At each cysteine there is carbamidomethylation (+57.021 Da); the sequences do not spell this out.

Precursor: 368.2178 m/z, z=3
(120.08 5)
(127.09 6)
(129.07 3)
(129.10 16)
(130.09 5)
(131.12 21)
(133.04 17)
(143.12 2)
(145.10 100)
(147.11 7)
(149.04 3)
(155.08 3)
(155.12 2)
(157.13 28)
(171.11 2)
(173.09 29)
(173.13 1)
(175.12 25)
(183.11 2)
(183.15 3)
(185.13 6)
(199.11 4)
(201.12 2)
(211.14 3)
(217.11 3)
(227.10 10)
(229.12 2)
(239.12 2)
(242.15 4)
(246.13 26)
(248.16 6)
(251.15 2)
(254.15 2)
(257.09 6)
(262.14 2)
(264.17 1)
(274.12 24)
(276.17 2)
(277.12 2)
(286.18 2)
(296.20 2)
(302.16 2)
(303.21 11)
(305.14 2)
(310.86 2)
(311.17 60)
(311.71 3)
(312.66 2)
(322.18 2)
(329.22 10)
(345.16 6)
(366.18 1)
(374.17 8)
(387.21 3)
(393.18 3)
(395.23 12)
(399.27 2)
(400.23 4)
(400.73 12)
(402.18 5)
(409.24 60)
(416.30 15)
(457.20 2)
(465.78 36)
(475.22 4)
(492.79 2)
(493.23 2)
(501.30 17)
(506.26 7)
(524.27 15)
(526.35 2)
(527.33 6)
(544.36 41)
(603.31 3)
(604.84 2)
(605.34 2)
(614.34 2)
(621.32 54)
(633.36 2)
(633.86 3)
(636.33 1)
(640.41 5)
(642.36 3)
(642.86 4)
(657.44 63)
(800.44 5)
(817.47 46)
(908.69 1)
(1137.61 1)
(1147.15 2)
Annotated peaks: y1 = 175.12; y2 = 303.21; y3 = 416.30; y4 = 544.36; y5 = 657.44; y5 2+ = 329.22; y6 = 817.47; y6 2+ = 409.24; y7 2+ = 465.78; y7 3+ = 310.86; y8 2+ = 501.30; b2 = 173.09; y3-NH3 = 399.27; y4-H2O = 526.35; y4-NH3 = 527.33; y4-NH3 2+ = 264.17; y5-NH3 = 640.41; y6-NH3 2+ = 400.73; y8-NH3 2+ = 492.79; b2-H2O = 155.08; a2 = 145.10; AL-CO internal = 157.13; AL internal = 185.13; LQ internal = 242.15; LC-CO internal = 246.13; LC internal = 274.12; ALC internal = 345.16; LCL internal = 387.21; CLQ internal = 402.18; imm. C(cam) = 133.04
Match: TALCLQIKR
Estimated confidence: high
Next best: none in contention
Modifications: only the fixed ones | Theoretical neutral mass: 1101.6328 Da | Precursor error: -1.2 ppm | Cleavages seen: 8 of 8 | Source protein: Macrophage stimulating 1 (mst1, A0A8P4K5J9) | Position in protein: 410-418 | Neutral mass: 1101.632 Da

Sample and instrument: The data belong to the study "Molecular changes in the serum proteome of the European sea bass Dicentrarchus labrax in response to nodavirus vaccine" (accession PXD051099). Species of origin: Dicentrarchus labrax. The sample: material: blood serum. Digestion was done with trypsin. Instrument | Orbitrap Exploris 480.